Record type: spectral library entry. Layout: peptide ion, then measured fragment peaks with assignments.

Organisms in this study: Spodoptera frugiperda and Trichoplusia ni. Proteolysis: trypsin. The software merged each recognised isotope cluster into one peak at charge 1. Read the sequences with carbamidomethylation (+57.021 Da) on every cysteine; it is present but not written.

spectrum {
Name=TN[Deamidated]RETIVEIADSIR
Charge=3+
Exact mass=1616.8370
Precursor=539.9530
m/z (Th);Abund;label
120.081;588;
129.103;574;
129.301;327;
132.480;308;
133.086;1763;
135.309;273;
152.230;345;
154.787;312;
157.134;2947;internal IA-CO
162.871;336;
175.119;605;y_1
185.129;525;internal IA
195.123;402;
229.119;529;internal VE
239.146;427;
266.124;913;
300.061;915;
301.059;4275;
344.685;1915;
375.235;2896;y_3
394.219;481;
399.200;489;
418.032;492;
419.032;546;
433.725;463;
482.737;530;
490.259;3560;y_4
507.109;1382;
561.301;8662;y_5
603.273;1300;b_5
651.826;469;
658.794;440;
672.329;477;
674.383;5986;y_6
716.355;10000;b_6
716.847;2063;
785.408;1582;y_7-H2O
787.421;695;
803.428;4714;y_7
815.428;3032;b_7
902.500;1384;y_8
907.298;432;
944.469;6831;b_8
}
Reliability: good

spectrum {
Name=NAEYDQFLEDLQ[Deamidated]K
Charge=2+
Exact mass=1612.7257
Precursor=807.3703
m/z (Th);Abund;label
120.081;242;imm(F)
129.102;420;y_1-H2O
130.086;341;y_1-NH3
136.076;2118;imm(Y)
141.066;1444;
147.113;1143;y_1
158.093;5762;a_2
169.061;1555;b_2-NH3
173.092;354;internal AE-CO
178.208;371;
186.088;7456;b_2
201.088;366;internal AE
201.124;243;
238.082;263;
243.134;391;internal LE
244.093;1129;internal DQ
247.108;991;
248.139;239;
256.094;1672;
258.145;833;y_2-H2O
265.119;966;
275.105;265;
276.156;1021;y_2
280.094;756;
297.118;434;b_3-H2O
298.104;1721;b_3-NH3
315.130;6055;b_3
346.141;369;
358.161;1188;internal LED
374.137;456;
389.242;2092;y_3
390.132;925;
391.162;456;internal DQF
407.154;1429;internal YDQ
478.192;315;b_4
486.242;293;
487.205;259;internal EDLQ[Deamidated]
489.163;373;
504.266;3652;y_4
505.242;1017;
554.230;305;
593.220;258;b_5
615.294;826;y_5-H2O
616.275;249;
618.317;284;
633.309;5225;y_5
655.143;266;
665.261;932;
683.268;303;
746.394;4824;y_6
748.320;323;
893.466;5820;y_7
1003.522;428;y_8-H2O
1004.498;2949;y_8-NH3
1006.458;310;
1021.524;3423;y_8
1025.464;288;
1099.886;282;
1119.542;397;
1136.550;7295;y_9
1299.612;10000;y_10
1411.672;317;
1428.659;5278;y_11
1566.383;245;
}
Reliability: firm

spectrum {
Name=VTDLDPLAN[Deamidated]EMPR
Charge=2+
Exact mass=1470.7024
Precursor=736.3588
m/z (Th);Abund;label
120.081;492;
129.102;376;
130.086;184;
136.076;344;
147.113;520;
157.098;182;
167.082;1263;
169.097;473;
173.129;714;a_2
178.211;374;
183.113;369;b_2-H2O
183.149;1259;
185.093;871;
189.087;963;
201.123;1115;b_2
211.145;511;
217.082;1436;
226.118;515;
229.119;308;
231.097;350;
238.119;1451;
256.128;948;
272.171;176;y_2
282.181;171;internal PLA
298.140;1044;b_3-H2O
310.176;405;
316.149;1125;b_3
330.167;148;internal TDL
341.147;527;
344.147;379;internal DLD
346.126;665;
353.183;699;
381.215;294;
390.199;703;
401.239;153;
438.270;643;
445.194;537;internal TDLD
466.268;464;
480.281;421;
489.269;594;
526.252;296;b_5-H2O
527.209;770;
532.255;934;y_4
544.259;323;b_5
602.352;317;
626.284;767;
647.283;386;y_5
666.345;551;
697.317;740;
717.374;187;
718.318;1036;y_6
781.371;590;
831.417;1043;
832.405;615;
928.456;10000;y_8
978.491;1104;
1006.484;7900;
1043.486;2290;y_9
1125.572;438;
1126.553;188;
1156.583;359;
1216.620;1295;
1254.608;149;
1271.594;1285;y_11
}
Reliability: firm

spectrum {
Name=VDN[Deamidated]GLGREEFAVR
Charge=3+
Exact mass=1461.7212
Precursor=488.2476
m/z (Th);Abund;label
120.081;152;imm(F)
143.118;138;
169.097;549;
175.119;571;y_1
187.108;746;a_2
215.103;553;b_2
418.995;263;
492.293;391;y_4
615.816;185;y_11-H2O^2
621.338;196;y_5
688.393;392;
750.379;348;y_6
757.342;154;
946.474;553;y_8-NH3
959.487;135;
963.501;671;y_8
975.459;154;
1046.516;101;
1074.526;175;
1076.585;453;y_9
1090.463;116;
1133.607;5469;y_10
1189.549;291;b_11
1202.623;519;
1231.613;1151;y_11-NH3
1248.634;9224;y_11
1345.645;1503;y_12-H2O
1363.661;10000;y_12
}
Reliability: good

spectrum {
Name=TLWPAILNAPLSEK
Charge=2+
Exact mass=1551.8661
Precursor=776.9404
m/z (Th);Abund;label
120.081;485;
129.102;200;y_1-H2O
130.066;128;
132.080;126;
141.102;330;internal PA-CO
147.113;396;y_1
159.092;6528;imm(W)
169.097;1323;internal PA
170.060;513;
183.149;164;
187.088;131;
187.144;1733;a_2
198.124;334;
215.139;981;b_2
226.119;1504;
258.109;138;
282.182;860;internal PAI
289.132;167;
299.171;159;internal LNA
307.145;1127;
348.157;146;
351.203;119;
355.162;1322;
363.188;491;y_3
367.274;126;
395.266;306;internal PAIL
401.219;595;b_3
414.197;130;
454.220;834;
492.279;186;
498.265;120;
499.258;193;
509.308;198;internal PAILN
525.230;123;
535.326;148;
563.324;320;
573.326;3340;y_5
580.346;583;internal PAILNA
601.282;678;
639.308;140;
644.360;1003;y_6
730.321;302;
741.376;128;y_7-NH3
747.421;292;
747.915;333;
758.404;1995;y_7
801.363;1042;
871.488;3062;y_8
890.464;126;
891.454;151;
914.438;285;
915.456;146;
984.571;1385;y_9
985.592;676;
1007.556;122;
1055.610;1619;y_10
1099.524;734;
1122.615;270;
1135.639;164;y_11-NH3
1152.662;10000;y_11
1198.591;146;
1327.637;131;
1338.724;275;
1338.740;823;y_12
}
Reliability: firm